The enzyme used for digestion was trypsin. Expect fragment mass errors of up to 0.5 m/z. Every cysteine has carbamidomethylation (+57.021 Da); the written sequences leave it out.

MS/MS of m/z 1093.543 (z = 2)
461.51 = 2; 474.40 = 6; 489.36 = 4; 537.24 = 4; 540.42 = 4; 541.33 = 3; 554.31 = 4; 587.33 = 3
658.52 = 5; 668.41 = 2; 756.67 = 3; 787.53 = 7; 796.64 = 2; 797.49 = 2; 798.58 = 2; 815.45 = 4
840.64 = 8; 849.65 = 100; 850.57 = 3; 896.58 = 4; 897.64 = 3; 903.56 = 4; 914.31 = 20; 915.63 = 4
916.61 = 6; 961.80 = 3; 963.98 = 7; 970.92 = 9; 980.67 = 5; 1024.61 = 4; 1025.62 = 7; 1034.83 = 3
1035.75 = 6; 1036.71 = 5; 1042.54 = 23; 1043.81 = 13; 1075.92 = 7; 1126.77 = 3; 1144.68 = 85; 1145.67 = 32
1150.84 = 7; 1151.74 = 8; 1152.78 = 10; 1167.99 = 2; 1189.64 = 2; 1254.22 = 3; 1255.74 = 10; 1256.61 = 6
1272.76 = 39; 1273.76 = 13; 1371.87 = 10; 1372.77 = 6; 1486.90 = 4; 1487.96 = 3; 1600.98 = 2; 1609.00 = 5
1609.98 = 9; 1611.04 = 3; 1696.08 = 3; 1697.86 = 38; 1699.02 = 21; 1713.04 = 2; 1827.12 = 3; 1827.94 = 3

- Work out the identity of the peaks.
  y15++ 849.65, y10 1144.68, y11 1272.76, y15 1697.86, y10 iso1 1145.67, b9 1042.54, y15 iso1 1699.02, y16++ 914.31, y11 iso1 1273.76, y11-NH3 1255.74, y12 1371.87, y17++ 970.92, b9-NH3 1025.62, y12 iso1 1372.77, y8 916.61, y11-NH3 iso1 1256.61, y4 474.40, y6 658.52, b8-H2O 896.58, y13 1486.90, b4 489.36, b7 815.45, b9-H2O 1024.61, y5 587.33, y10-H2O 1126.77, y13 iso1 1487.96, b16 1827.94, b7-NH3 798.58, b15 1713.04, a4 461.51, y14 1600.98

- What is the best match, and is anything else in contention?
  VFLEPNDVQPMEEAIDALR [99%]

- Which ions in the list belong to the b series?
  b4, b7, b9, b15 and b16.

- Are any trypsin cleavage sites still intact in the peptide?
  It has none.

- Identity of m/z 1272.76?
  Ion: y11. m/z: 1272.76. Corresponds to the last 11 residues (QPMEEAIDALR), charge 1+.

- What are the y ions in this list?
  y4, y5, y6, y8, y10, y11, y12, y13, y14, y15, y16 and y17.